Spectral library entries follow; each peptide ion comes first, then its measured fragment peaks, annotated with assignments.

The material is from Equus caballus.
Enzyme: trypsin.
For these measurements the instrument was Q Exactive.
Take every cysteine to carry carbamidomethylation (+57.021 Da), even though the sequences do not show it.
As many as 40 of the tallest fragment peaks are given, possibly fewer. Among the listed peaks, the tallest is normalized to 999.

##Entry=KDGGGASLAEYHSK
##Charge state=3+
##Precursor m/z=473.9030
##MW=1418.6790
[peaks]
  129.103 [999] [y1-H2O]
  110.072 [759] [imm H]
  734.349 [517] [y6]
  573.264 [422] [b7]
  371.205 [353] [y3]
  147.113 [330] [y1]
  136.076 [307] [imm Y]
  225.099 [290] [internal HS]
  555.254 [287] [b7-H2O]
  534.269 [280] [y4]
  301.130 [278] [internal YH]
  234.146 [223] [y2]
  130.087 [220] [y1-NH3]
  173.129 [216]
  486.232 [206] [b6]
  663.310 [181] [y5]
  101.072 [167]
  353.194 [163] [y3-H2O]
  120.081 [146]
  261.201 [136]
  378.925 [136]
  430.174 [127] [internal EYH]
  415.195 [116] [b5]
  645.301 [116] [y5-H2O]
  686.349 [115] [b8]
  201.087 [110] [internal AE]
  213.160 [106]
  173.093 [105] [internal AE-CO]
  330.142 [105]
  716.340 [104] [y6-H2O]
  102.056 [100] [imm E]
  260.197 [100]
  501.210 [92] [internal AEYH]
  358.136 [90]
  186.124 [89]
  588.242 [87]
  273.135 [86] [internal YH-CO]
  310.177 [86]
  191.118 [85]
  243.109 [70] [internal GGGA]
Probability correct: 99%

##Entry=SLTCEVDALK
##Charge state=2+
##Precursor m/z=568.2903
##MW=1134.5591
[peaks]
  173.129 [999] [a2]
  136.076 [278]
  201.124 [249] [b2]
  147.113 [196] [y1]
  130.087 [154] [y1-NH3]
  129.103 [144] [y1-H2O]
  935.451 [128] [y8]
  119.082 [117]
  674.374 [109] [y6]
  331.235 [107] [y3]
  545.331 [89] [y5]
  446.262 [87] [y4]
  262.086 [86] [internal TC]
  834.401 [79] [y7]
  260.198 [62] [y2]
  391.130 [60] [internal TCE]
  290.081 [56] [internal CE]
  120.082 [47]
  310.177 [47]
  286.141 [46] [internal VDA]
  131.119 [44]
  171.077 [43]
  128.108 [43]
  263.140 [41]
  102.056 [38] [imm E]
  389.150 [37] [internal CEV]
  133.044 [35] [imm C(cam)]
  110.072 [34]
  302.172 [33] [b3]
  204.135 [31]
  185.129 [31] [internal AL]
  300.120 [31]
  350.173 [30]
  234.092 [30] [internal TC-CO]
  572.310 [29]
  237.099 [28]
  758.412 [28]
  157.134 [28] [internal AL-CO]
  101.072 [28]
  242.151 [27]
Probability correct: 99%

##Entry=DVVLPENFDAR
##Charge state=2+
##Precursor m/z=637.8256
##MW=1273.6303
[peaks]
  215.103 [999] [b2]
  848.391 [809] [y7]
  187.108 [645] [a2]
  246.157 [476] [y2]
  314.172 [386] [b3]
  136.076 [279]
  120.081 [258] [imm F]
  129.103 [209]
  961.478 [190] [y8]
  235.145 [158]
  263.140 [144]
  175.120 [143] [y1]
  187.145 [129]
  751.341 [99] [y6]
  110.072 [80]
  622.299 [80] [y5]
  215.140 [76]
  185.165 [75]
  424.700 [74] [y7^2]
  127.087 [63]
  147.113 [62]
  1060.543 [61] [y9]
  199.108 [56] [internal PE-CO]
  341.147 [55] [internal PEN]
  831.367 [55] [y7-NH3]
  101.072 [54]
  130.087 [51]
  227.103 [48] [internal PE]
  603.244 [40] [internal PENFD]
  269.150 [40]
  204.135 [39]
  169.098 [24]
  158.093 [23] [y1-NH3]
  102.056 [23] [imm E]
Probability correct: 99%